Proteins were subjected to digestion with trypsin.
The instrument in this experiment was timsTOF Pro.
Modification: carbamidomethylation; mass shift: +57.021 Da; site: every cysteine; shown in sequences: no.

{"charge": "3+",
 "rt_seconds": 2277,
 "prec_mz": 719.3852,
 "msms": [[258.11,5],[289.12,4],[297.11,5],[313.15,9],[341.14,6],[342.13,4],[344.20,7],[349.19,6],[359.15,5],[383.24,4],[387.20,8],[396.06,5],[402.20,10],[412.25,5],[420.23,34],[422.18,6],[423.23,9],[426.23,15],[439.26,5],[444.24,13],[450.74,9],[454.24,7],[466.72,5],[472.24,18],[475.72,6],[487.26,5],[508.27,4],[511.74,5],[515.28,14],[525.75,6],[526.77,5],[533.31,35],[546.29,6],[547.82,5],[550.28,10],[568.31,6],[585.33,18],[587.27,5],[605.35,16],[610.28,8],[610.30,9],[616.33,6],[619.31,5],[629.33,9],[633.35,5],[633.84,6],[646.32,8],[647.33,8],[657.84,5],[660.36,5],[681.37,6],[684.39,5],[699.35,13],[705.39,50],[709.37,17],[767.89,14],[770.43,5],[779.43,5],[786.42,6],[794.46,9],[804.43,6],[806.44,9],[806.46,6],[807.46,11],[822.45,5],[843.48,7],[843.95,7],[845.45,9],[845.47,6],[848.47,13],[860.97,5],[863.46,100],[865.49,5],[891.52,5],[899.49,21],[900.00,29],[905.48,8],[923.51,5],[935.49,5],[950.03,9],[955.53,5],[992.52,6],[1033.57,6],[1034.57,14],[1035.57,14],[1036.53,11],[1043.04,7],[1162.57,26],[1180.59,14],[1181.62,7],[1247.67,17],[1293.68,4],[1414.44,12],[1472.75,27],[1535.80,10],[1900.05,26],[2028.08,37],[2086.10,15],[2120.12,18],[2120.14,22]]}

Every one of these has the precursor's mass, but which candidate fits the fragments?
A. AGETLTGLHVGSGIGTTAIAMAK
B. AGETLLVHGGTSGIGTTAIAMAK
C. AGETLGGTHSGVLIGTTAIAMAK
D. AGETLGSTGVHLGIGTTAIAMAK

B, which is AGETLLVHGGTSGIGTTAIAMAK. Matched fragment ions of the b and y series: 18 for A, 23 for B, 16 for C and 17 for D.

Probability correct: 0.99
Identified fragments:
258.11,b3
341.14,b4-H2O
344.20,y7-H2O 2+
349.19,y3
359.15,b4
387.20,internal AIAM
420.23,y4
423.23,y9-H2O 2+
444.24,a5
454.24,b5-H2O
472.24,b5
533.31,y5
585.33,b6
647.33,b14 2+
684.39,b7
705.39,y7
767.89,b17-H2O 2+
786.42,y17 2+
806.44,y8
845.45,y9-H2O
863.46,y9
899.49,y19 2+
935.49,b10
950.03,y20 2+
1033.57,y11
1036.53,b11
1043.04,y22 2+
1162.57,b13-H2O
1180.59,b13
1293.68,b14
1472.75,y16
2028.08,y21